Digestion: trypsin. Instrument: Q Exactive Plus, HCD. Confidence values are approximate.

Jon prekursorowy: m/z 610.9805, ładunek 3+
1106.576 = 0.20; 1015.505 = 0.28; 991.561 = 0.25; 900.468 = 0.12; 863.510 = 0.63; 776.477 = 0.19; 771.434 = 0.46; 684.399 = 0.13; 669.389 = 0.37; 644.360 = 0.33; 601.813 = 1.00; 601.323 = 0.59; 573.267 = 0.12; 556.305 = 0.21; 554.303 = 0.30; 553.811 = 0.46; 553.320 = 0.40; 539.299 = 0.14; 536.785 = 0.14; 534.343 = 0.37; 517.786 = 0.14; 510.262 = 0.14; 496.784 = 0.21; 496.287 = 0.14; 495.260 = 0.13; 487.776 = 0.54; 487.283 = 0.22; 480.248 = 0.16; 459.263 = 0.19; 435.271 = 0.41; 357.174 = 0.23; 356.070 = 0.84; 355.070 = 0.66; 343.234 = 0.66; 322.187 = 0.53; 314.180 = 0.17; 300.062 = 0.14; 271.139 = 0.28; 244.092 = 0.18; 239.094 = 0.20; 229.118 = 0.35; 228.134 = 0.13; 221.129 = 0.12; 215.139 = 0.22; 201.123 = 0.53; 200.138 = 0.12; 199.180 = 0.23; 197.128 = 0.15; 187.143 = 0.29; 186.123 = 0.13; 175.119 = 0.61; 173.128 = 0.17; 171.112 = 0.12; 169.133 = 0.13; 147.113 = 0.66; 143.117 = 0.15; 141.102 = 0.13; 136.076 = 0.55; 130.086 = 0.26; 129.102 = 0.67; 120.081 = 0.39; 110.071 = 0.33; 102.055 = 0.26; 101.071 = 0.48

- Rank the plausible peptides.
  1. AK[GG]EILM[Oxidation]DESNVQPVK, firm, 99%

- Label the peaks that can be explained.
  101.07 -> immonium Q | 102.06 -> immonium E | 129.10 -> y1-H2O | 130.09 -> y1-NH3 | 147.11 -> y1 | 314.18 -> b2 | 343.23 -> y3 | 556.31 -> b4 | 573.27 -> y10-NH3^2 | 669.39 -> b5 | 684.40 -> y6 | 771.43 -> y7 | 900.47 -> y8 | 1015.51 -> y9

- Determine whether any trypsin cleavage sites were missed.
  Zero missed sites.

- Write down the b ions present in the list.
  b2, b4 and b5.